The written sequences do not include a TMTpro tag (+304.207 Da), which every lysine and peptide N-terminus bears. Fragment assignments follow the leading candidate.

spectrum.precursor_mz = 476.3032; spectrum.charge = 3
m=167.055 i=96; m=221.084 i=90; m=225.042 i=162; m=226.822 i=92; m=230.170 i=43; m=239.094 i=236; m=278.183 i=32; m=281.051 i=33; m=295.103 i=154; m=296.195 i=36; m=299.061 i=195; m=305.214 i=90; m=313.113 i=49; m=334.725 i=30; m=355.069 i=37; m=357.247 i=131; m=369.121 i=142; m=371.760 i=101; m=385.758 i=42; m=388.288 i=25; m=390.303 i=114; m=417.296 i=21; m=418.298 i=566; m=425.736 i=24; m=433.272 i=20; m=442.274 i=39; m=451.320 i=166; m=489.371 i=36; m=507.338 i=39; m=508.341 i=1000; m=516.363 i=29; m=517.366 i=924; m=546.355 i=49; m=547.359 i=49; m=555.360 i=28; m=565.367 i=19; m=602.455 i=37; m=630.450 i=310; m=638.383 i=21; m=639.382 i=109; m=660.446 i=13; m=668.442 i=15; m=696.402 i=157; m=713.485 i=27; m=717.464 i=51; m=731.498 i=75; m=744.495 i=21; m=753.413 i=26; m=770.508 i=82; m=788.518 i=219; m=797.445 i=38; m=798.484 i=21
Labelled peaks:
m/z 451.320: y1
m/z 508.341: y2
m/z 639.382: y3
m/z 696.402: y4
m/z 797.445: y5
m/z 418.298: b1
m/z 517.366: b2
m/z 630.450: b3
m/z 731.498: b4
m/z 788.518: b5
m/z 713.485: b4-H2O
m/z 770.508: b5-H2O
m/z 390.303: a1
m/z 489.371: a2
m/z 602.455: a3
m/z 305.214: tag ion
Suggested sequence: IVLTGMGK
ID confidence: 0.99
Modified residues: only the fixed ones
Monoisotopic mass: 1425.8875 Da
Precursor error: +0.2 ppm
Backbone bonds with an ion: 7 of 7
From protein: Polysialic acid capsule expression protein (kpsF, Q6MPN9)
Species: Bdellovibrio bacteriovorus
Observed mass: 1425.888 Da
Stretches of unproven order: none

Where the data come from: Source organism: Bdellovibrio bacteriovorus HD100. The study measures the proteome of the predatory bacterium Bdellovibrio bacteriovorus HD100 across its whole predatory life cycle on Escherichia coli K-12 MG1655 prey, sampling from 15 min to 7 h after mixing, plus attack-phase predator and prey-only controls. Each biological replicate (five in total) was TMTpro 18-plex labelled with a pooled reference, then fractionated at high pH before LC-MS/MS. Sample conditions: strain: HD100 and K-12 MG1655; material: cell pellet; genotype: wild type; medium: Ca/HEPES buffer. The sample was digested using trypsin. Which instrument? Orbitrap Fusion Lumos.